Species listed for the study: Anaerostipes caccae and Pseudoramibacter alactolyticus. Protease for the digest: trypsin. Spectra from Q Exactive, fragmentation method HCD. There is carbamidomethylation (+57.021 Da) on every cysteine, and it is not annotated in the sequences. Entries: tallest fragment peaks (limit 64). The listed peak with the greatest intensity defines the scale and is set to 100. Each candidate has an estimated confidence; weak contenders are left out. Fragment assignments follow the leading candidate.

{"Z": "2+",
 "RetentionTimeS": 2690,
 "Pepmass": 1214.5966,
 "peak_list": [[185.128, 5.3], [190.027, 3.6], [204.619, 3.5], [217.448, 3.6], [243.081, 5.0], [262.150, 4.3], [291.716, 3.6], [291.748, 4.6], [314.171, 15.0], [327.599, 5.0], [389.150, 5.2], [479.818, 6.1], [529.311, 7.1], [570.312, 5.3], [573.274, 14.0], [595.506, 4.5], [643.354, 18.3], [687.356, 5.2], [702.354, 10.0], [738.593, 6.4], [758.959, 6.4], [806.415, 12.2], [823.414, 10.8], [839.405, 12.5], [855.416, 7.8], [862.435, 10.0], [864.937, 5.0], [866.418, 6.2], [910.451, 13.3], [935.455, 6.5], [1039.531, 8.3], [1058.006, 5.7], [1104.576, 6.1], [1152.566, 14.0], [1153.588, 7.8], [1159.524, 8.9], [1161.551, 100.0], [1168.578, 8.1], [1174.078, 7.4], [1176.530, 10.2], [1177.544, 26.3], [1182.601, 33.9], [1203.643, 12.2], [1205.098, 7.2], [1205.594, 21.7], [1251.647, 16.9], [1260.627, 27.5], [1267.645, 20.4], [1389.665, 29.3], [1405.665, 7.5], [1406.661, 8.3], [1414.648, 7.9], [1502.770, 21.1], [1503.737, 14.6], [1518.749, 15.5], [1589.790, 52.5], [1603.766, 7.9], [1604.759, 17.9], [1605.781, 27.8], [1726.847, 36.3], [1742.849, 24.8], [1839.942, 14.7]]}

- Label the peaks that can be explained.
  b(2)+ (185.128), y(2)+ (262.150), b(3)+ (314.171), y(5)+ (529.311), y(7)+ (643.354), b(6)+ (702.354), y(8)+ (806.415), b(7)+ (839.405), y(16)-NH3++ (855.416), y(9)+ (935.455), b(9)+ (1039.531), y(19)++ (1058.006), b(10)-CH4SO+ (1104.576), y(11)+ (1161.551), b(10)+ (1168.578), parent-CH4SO++ (1182.601), b(11)-CH4SO+ (1203.643), parent-H2O++ (1205.594), y(12)+ (1260.627), b(11)+ (1267.645), y(13)+ (1389.665), y(14)+ (1502.770), y(15)+ (1589.790), b(14)-H2O+ (1604.759), y(16)+ (1726.847), y(17)+ (1839.942)

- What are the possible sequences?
  AIEM[+15.9949]QLHSLEVPEEYGGPGLSR, probability 99%

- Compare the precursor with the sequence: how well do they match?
  The expected m/z is 1214.5943, making the error +1.9 ppm.

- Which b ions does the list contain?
  b2, b3, b6, b7, b9, b10 and b11.